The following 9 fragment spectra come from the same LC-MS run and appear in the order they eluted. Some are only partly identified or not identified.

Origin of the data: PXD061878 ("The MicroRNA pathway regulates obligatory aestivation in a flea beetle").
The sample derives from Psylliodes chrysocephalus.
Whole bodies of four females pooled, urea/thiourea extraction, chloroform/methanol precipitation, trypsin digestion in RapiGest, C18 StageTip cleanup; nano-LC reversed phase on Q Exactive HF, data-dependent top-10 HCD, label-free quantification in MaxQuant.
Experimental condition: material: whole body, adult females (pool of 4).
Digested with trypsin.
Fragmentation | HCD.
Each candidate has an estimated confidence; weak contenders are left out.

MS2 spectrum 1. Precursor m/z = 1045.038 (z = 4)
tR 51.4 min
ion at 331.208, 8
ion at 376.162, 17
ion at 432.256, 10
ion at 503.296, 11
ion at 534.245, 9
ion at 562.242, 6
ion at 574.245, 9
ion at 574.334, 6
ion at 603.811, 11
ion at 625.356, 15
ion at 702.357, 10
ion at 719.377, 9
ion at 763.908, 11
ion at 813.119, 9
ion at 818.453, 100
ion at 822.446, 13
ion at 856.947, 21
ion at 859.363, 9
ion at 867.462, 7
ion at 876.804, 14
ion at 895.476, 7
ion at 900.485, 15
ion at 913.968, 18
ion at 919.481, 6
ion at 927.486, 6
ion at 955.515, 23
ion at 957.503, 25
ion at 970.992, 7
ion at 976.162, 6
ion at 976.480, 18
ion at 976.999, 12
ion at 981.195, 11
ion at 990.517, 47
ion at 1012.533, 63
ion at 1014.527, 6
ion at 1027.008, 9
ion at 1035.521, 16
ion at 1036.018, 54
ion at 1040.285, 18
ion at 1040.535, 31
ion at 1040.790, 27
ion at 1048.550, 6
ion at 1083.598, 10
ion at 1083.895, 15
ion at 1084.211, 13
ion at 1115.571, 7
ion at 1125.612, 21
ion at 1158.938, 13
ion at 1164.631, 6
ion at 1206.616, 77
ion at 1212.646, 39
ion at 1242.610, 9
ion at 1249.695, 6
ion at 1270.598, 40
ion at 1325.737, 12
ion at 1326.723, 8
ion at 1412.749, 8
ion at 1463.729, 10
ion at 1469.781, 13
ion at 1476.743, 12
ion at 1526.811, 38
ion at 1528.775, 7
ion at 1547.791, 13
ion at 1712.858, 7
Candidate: SPNFQKPKPPKPGQVAAHFTLGHYAGNVPYNISGWLEK via the M+2 peak
Conf.: 85%
Competing matches: something unlisted, probability 15%
Fragment matches: 603.811: y10(2+) | 625.356: b11(2+) | 702.357: b6 | 719.377: y6 | 822.446: b23(3+) | 876.804: b24(3+) | 900.485: b25(3+) | 919.481: b26(3+) | 955.515: b18(2+) | 957.503: b27(3+) | 976.162: y27(3+) | 990.517: b28(3+) | 1040.285: precursor-NH3(4+) | 1040.535: precursor-NH3(4+) 13C | 1040.790: precursor-NH3(4+) 13C2 | 1164.631: b22(2+) | 1206.616: y10 | 1249.695: b11 | 1463.729: y27(2+) | 1476.743: y13 | 1547.791: y14

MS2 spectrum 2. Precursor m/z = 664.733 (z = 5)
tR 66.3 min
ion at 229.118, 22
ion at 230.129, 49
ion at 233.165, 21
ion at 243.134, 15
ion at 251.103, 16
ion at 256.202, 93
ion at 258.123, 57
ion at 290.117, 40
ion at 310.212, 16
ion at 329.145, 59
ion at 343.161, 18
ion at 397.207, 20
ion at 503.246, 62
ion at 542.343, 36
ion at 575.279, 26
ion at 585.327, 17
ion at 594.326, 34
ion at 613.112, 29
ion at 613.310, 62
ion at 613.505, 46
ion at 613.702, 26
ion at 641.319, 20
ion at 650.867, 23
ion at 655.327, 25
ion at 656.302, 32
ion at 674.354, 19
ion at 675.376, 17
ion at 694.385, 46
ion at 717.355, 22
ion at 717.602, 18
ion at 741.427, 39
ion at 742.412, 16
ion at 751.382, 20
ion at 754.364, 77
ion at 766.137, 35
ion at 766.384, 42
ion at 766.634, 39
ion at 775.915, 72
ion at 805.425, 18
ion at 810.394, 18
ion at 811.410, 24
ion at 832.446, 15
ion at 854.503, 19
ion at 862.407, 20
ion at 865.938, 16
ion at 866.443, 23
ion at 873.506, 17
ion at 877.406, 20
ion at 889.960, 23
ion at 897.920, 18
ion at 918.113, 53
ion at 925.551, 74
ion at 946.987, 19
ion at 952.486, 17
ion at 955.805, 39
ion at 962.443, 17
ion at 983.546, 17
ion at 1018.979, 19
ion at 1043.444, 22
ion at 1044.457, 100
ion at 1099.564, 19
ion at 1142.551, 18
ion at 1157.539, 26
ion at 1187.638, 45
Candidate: AWPVISEEIEKLEASEPESHFVHVEVGDR via the M+1 peak
Conf.: 90%
Fragment matches: 230.129: a2 | 258.123: b2 | 310.212: internal-PVI | 397.207: y7-H2O(2+) | 503.246: y13(3+) | 575.279: y5 | 641.319: y11(2+) | 655.327: internal-PVISEE | 674.354: y6 | 754.364: y13(2+) | 811.410: y7 | 862.407: y15(2+) | 897.920: y16(2+) | 918.113: y24(3+) | 955.805: y25(3+) | 962.443: y17(2+) | 1018.979: y18(2+)

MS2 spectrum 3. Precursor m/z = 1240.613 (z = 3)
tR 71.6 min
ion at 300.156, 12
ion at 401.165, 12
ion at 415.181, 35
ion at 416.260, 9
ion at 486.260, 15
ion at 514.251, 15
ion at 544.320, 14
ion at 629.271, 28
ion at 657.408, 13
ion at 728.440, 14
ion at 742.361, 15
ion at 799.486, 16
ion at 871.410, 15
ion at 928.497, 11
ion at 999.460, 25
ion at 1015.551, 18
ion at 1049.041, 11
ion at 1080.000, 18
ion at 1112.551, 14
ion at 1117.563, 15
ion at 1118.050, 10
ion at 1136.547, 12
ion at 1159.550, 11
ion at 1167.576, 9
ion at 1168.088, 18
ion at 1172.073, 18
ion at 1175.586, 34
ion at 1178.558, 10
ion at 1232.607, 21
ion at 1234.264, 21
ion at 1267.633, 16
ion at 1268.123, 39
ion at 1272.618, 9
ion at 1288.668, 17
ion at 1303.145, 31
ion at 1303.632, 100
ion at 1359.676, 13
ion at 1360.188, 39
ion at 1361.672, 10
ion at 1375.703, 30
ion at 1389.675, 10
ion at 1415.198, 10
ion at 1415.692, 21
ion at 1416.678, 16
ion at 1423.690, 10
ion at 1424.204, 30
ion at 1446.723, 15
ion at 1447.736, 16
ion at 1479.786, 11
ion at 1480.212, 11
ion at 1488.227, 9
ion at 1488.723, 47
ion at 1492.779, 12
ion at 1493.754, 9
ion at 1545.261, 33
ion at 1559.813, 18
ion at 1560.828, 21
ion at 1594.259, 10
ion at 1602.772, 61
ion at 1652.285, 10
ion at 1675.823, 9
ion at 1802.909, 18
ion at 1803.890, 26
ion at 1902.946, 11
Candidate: LADDVDLEQ(deam)IAAETHGHVGADLASLC(cam)SEAALQQIR via the M+2 peak
Conf.: 65%
Competing matches: LADDVDLEQIAAETHGHVGADLASLC(cam)SEAALQQIR via the M+3 peak, probability 25%
The 1 Da shift has two readings: isotope or deamidation.
Fragment matches (best match): 300.156: b3 | 401.165: internal-ADDV | 415.181: b4 | 416.260: y3 | 514.251: b5 | 544.320: y4 | 629.271: b6 | 657.408: y5 | 728.440: y6 | 742.361: b7 | 799.486: y7 | 871.410: b8 | 1015.551: y9 | 1080.000: b21(2+) | 1136.547: b22(2+) | 1167.576: y22(2+) | 1172.073: b23(2+) | 1175.586: y10 | 1178.558: y33(3+) | 1234.264: precursor-NH3(3+) | 1267.633: y24(2+) | 1288.668: y11 | 1303.145: y25(2+) | 1359.676: y26(2+) | 1360.188: y26(2+) 13C | 1375.703: y12 | 1415.198: y27-H2O(2+) | 1415.692: y27-NH3(2+) | 1424.204: y27(2+) | 1446.723: y13 | 1447.736: y13 13C | 1480.212: y28-NH3(2+) | 1488.723: y28(2+) | 1545.261: y29(2+) | 1559.813: y14 | 1560.828: y14 13C | 1594.259: y30-NH3(2+) | 1602.772: y30(2+) | 1652.285: y31(2+) | 1802.909: y17

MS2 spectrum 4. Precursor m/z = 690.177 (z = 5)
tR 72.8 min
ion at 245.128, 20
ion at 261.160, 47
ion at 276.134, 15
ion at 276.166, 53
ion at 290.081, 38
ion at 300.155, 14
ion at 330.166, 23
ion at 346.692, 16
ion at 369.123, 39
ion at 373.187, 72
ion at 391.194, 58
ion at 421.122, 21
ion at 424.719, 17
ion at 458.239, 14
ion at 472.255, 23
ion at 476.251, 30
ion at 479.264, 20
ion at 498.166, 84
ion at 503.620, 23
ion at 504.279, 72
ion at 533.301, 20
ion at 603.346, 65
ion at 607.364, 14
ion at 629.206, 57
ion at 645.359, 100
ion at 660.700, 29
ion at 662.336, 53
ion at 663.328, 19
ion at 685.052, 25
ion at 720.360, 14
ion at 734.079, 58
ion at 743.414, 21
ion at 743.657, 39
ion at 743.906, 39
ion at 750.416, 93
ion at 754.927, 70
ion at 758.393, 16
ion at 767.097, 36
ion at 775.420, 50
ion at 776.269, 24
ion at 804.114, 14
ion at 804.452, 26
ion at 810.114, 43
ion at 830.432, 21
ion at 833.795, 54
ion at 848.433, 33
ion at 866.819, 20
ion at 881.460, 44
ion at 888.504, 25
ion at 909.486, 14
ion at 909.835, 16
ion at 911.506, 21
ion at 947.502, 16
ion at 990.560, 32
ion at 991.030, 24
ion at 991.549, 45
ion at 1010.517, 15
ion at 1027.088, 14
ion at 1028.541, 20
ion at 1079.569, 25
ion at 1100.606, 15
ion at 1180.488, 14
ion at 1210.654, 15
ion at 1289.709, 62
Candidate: FLSQPFQVAEVFTGHAGKLVPLEETIKGFQK via the M+1 peak
Conf.: 90%
Fragment matches: 261.160: b2 | 300.155: internal-VAE | 373.187: internal-QPF | 458.239: b4-H2O | 472.255: internal-PFQV | 476.251: b4 | 479.264: y4 | 607.364: y5 | 645.359: y11(2+) | 685.052: y19(3+) | 720.360: b6 | 734.079: y20(3+) | 767.097: y21(3+) | 804.452: y7-NH3 | 810.114: y22(3+) | 830.432: b7-H2O | 833.795: y23(3+) | 848.433: b7 | 866.819: y24(3+) | 909.486: b25(3+) | 947.502: b8 | 1027.088: y19(2+) | 1079.569: y9 | 1100.606: y20(2+) | 1289.709: y11

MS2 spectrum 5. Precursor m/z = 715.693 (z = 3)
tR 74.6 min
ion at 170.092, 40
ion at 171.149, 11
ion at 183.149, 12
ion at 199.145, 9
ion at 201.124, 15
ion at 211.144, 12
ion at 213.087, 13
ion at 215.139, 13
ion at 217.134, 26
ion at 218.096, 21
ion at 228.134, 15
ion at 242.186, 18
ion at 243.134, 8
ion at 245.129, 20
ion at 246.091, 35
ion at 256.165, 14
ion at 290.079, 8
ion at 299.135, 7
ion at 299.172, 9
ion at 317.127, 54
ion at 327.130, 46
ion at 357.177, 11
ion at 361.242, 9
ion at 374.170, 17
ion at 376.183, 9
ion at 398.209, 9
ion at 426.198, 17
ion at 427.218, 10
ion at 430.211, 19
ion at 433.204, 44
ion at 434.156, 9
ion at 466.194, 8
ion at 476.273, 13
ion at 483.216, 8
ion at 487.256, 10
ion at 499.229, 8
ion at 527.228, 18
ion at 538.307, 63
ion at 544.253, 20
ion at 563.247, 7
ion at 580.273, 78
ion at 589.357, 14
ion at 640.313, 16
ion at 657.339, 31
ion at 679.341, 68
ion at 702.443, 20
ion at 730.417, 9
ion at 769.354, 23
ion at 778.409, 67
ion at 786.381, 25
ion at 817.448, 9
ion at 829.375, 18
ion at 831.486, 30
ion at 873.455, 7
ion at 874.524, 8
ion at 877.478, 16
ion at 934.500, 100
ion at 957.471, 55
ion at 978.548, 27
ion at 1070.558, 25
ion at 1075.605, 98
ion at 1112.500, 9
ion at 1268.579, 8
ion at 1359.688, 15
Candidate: (cam)-GMALNLEPDNVGVVVFGNDK
Conf.: 60%
Competing matches: GM(cam)ALNLEPDNVGVVVFGNDK, probability 5%; something unlisted, probability 35%
These differ only in where the modification sits.
Fragment matches (best match): 171.149: internal-VV-CO | 199.145: internal-VV | 213.087: internal-PD | 215.139: internal-LE-CO | 218.096: a2 | 228.134: internal-LN | 243.134: internal-LE | 246.091: b2 | 256.165: internal-VGV | 299.172: internal-ALN | 317.127: b3 | 327.130: internal-PDN | 357.177: internal-NLE | 376.183: y3 | 426.198: internal-PDNV | 430.211: b4 | 433.204: y4 | 483.216: internal-PDNVG | 527.228: b5-NH3 | 544.253: b5 | 563.247: y5-NH3 | 580.273: y5 | 640.313: b6-NH3 | 657.339: b6 | 679.341: y6 | 769.354: b7-NH3 | 778.409: y7 | 786.381: b7 | 877.478: y8 | 934.500: y9 | 1112.500: b10 | 1359.688: y13

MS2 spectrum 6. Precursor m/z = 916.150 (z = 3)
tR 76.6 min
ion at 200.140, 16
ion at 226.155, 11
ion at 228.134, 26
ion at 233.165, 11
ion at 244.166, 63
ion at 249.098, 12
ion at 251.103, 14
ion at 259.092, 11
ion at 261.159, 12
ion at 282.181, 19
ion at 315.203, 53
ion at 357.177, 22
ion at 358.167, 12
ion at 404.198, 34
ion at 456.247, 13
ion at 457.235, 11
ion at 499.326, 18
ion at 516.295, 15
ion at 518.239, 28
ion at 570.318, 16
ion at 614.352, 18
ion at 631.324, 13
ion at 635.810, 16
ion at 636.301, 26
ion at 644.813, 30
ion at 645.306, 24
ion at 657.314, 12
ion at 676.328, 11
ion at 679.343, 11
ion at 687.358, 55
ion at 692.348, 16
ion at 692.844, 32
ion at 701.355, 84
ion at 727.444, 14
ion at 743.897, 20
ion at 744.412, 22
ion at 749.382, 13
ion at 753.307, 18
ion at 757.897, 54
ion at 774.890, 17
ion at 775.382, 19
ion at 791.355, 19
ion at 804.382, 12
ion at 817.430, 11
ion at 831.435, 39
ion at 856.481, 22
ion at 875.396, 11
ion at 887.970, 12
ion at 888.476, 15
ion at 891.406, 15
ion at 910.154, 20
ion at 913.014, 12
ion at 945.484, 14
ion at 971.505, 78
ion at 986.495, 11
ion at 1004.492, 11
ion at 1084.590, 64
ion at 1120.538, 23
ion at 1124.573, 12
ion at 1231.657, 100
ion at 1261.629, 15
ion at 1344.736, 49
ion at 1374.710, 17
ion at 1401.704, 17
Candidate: KAFEEADKNSPAIIFIDELDAIAPK via the M+1 peak
Conf.: 99%
Fragment matches: 200.140: b2 | 226.155: y2-H2O | 233.165: internal-IF-CO | 244.166: y2 | 259.092: internal-EE | 261.159: internal-IF | 282.181: internal-PAI | 315.203: y3 | 499.326: y5 | 614.352: y6 | 635.810: b12-H2O(2+) | 636.301: b12-NH3(2+) | 644.813: b12(2+) | 676.328: b6 | 692.348: b13-H2O(2+) | 692.844: b13-NH3(2+) | 701.355: b13(2+) | 749.382: b14-NH3(2+) | 757.897: b14(2+) | 791.355: b7 | 831.435: b15(2+) | 856.481: y8 | 887.970: b16(2+) | 888.476: b16(2+) 13C | 945.484: b17(2+) | 971.505: y9 | 1084.590: y10 | 1120.538: b10 | 1231.657: y11 | 1344.736: y12 | 1401.704: b13

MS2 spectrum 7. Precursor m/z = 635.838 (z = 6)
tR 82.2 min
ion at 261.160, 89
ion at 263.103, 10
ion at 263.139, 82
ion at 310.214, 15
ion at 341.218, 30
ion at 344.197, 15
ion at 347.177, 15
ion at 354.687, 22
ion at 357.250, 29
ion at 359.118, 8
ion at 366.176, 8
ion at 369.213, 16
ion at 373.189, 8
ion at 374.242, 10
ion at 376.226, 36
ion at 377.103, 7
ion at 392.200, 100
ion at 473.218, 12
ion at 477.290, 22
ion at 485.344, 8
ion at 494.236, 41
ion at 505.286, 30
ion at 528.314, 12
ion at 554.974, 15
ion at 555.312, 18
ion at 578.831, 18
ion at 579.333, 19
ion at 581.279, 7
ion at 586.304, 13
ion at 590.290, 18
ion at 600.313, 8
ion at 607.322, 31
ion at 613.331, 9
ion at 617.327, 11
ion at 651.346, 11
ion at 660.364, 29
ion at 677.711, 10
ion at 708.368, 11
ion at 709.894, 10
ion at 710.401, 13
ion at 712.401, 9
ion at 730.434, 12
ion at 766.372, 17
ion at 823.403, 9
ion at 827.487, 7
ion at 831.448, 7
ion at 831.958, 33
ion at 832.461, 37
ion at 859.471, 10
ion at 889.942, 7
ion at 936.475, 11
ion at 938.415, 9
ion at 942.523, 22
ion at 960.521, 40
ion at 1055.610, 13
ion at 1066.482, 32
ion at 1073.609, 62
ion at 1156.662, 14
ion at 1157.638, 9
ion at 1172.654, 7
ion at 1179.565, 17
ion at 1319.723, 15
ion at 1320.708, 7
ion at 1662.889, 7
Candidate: HLDQLTDDQIMQLNLPTGIPFVYTLDDNLKPIK via the M+1 peak
Conf.: 98%
Fragment matches: 341.218: internal-LNL | 344.197: internal-PFV | 354.687: b6(2+) | 357.250: y3 | 359.118: internal-DDQ | 366.176: b3 | 369.213: internal-LPTG | 373.189: internal-QIM | 485.344: y4 | 494.236: b4 | 528.314: y9(2+) | 554.974: y14(3+) | 555.312: y14(3+) 13C | 578.831: y10(2+) | 579.333: y10(2+) 13C | 581.279: b10-H2O(2+) | 590.290: b10(2+) | 607.322: b5 | 613.331: internal-PTGIPF | 660.364: y11(2+) | 677.711: y18(3+) | 708.368: b6 | 709.894: y12(2+) | 710.401: y12(2+) 13C | 823.403: b7 | 827.487: y7 | 831.958: y14(2+) | 832.461: y14(2+) 13C | 889.942: b15(2+) | 938.415: b8 | 942.523: y8 | 1055.610: y9 | 1066.482: b9 | 1156.662: y10 | 1179.565: b10 | 1319.723: y11 | 1662.889: y14

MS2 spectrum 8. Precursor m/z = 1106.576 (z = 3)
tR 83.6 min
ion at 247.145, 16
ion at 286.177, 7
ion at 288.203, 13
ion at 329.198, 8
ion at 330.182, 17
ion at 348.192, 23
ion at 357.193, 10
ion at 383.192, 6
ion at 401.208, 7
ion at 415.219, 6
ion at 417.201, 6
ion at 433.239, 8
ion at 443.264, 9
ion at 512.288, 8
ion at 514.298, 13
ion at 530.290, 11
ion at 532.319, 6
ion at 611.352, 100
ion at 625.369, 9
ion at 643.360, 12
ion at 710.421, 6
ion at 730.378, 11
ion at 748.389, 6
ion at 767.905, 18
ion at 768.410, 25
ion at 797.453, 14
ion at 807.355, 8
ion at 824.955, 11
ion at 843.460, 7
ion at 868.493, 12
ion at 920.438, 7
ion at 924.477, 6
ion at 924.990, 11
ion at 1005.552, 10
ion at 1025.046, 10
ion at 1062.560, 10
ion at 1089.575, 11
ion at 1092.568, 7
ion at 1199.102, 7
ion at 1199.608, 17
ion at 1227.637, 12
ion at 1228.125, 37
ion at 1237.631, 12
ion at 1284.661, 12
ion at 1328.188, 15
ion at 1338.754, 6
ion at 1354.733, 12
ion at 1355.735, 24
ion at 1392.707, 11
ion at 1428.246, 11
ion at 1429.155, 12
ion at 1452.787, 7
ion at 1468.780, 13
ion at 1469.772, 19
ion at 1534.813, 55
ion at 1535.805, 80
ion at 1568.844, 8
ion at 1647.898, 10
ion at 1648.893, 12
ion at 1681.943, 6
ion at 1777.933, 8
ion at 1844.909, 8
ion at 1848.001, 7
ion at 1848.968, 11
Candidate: VFTLAESLGGYESLAELPSIMTHASVPPELR via the M+3 peak
Conf.: 99%
Fragment matches: 247.145: b2 | 286.177: internal-TLA | 288.203: y2 | 330.182: b3-H2O | 348.192: b3 | 415.219: internal-TLAE | 443.264: b4-H2O | 514.298: y4 | 532.319: b5 | 611.352: y5 | 710.421: y6 | 730.378: b7-H2O | 748.389: b7 | 767.905: y14(2+) | 768.410: y14(2+) 13C | 797.453: y7 | 843.460: b8-H2O | 868.493: y8 | 924.477: y17(2+) | 1005.552: y9 | 1089.575: y10-NH3 | 1199.102: y22(2+) | 1199.608: y22(2+) 13C | 1227.637: y23(2+) | 1237.631: y11 | 1534.813: y14 | 1535.805: y14 13C | 1647.898: y15 | 1648.893: y15 13C | 1848.001: y17

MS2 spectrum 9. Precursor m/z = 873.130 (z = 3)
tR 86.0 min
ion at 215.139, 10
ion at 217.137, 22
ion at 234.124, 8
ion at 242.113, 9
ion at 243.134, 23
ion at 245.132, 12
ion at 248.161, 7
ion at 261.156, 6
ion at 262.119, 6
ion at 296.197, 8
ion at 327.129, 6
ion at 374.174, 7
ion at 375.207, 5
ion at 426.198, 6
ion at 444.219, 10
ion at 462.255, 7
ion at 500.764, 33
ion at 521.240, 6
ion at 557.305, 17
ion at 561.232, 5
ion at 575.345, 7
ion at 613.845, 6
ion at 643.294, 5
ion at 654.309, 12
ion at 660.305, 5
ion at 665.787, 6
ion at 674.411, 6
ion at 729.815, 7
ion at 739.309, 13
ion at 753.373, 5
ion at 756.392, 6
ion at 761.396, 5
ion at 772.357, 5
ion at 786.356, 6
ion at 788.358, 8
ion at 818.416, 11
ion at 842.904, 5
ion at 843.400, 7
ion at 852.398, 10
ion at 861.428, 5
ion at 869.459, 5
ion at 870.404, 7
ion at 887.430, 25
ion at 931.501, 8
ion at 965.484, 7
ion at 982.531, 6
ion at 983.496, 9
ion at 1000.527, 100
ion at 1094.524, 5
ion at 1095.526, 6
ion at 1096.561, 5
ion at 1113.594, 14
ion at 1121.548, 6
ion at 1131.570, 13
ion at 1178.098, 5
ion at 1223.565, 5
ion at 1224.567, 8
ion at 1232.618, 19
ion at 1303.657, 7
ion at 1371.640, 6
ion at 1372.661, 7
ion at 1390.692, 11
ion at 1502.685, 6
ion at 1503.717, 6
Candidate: MLNSDVQVILLSATMPNDVLDVTK via the M+1 peak
Conf.: 99%
Fragment matches: 217.137: a2 | 245.132: b2 | 248.161: y2 | 327.129: internal-PND | 426.198: internal-PNDV | 462.255: y4 | 500.764: y9(2+) | 561.232: b5 | 575.345: y5 | 654.309: internal-PNDVLD | 660.305: b6 | 674.411: y6 | 788.358: b7 | 870.404: b8-NH3 | 887.430: b8 | 982.531: y9-H2O | 983.496: b9-NH3 | 1000.527: b9 | 1096.561: b10-NH3 | 1113.594: b10 | 1131.570: y10 | 1178.098: y22-NH3(2+) | 1232.618: y11 | 1303.657: y12 | 1372.661: y13-H2O | 1390.692: y13